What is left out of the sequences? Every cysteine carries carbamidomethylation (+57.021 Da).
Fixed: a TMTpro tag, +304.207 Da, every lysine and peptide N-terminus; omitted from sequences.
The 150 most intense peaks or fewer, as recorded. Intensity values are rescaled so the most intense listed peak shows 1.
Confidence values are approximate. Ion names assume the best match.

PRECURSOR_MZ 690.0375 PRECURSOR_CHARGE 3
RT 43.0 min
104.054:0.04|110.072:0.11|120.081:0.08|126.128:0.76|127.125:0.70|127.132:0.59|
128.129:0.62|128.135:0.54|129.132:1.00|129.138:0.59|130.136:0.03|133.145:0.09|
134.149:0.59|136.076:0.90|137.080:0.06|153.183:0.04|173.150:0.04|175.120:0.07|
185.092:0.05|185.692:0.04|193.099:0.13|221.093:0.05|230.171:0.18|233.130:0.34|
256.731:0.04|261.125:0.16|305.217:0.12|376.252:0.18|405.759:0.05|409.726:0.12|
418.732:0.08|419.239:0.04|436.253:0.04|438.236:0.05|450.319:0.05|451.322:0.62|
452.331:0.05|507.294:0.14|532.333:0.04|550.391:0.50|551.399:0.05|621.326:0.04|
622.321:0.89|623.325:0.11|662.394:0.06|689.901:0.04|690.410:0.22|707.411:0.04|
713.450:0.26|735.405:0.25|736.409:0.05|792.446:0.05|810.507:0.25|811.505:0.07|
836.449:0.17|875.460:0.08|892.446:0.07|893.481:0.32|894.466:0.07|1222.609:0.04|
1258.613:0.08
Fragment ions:
451.322,y1
550.391,y2
713.450,y3
810.507,y4
405.759,y4++
376.252,b1
507.294,b2
622.321,b3
735.405,b4
836.449,b5
893.481,b6
1258.613,b9
875.460,b6-H2O
707.411,a4
193.099,internal-GY-CO
221.093,internal-GY
233.130,internal-PY-CO
261.125,internal-PY
104.054,imm. M
136.076,imm. Y
305.217,cleaved tag
126.128,reporter
127.125,reporter
127.132,reporter
128.129,reporter
128.135,reporter
129.132,reporter
129.138,reporter
130.136,reporter
133.145,reporter
134.149,reporter
137.080,imm. Y 13C
551.399,y2 13C
623.325,b3 13C
736.409,b4 13C
811.505,y4 13C
First choice: AMDITGYSDPYVK
Match probability: 0.99
PTMs: only the fixed ones | Elemental formula: C81[13C]14H148N16[15N]4O28S | Intensity explained: 87% | Bonds covered: 10 of 12 | Measured neutral mass: 2067.091 Da | Order not fixed by the main ion series: Y7-D9

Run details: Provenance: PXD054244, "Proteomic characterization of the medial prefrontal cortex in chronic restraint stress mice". Material from Mus musculus was analysed. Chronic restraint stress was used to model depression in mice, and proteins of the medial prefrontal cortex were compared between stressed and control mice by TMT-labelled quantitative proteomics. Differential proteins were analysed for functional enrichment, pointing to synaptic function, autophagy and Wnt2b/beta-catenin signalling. Sample details: material: medial prefrontal cortex. Protein digestion was performed with trypsin. Spectra were acquired on Orbitrap Fusion Lumos.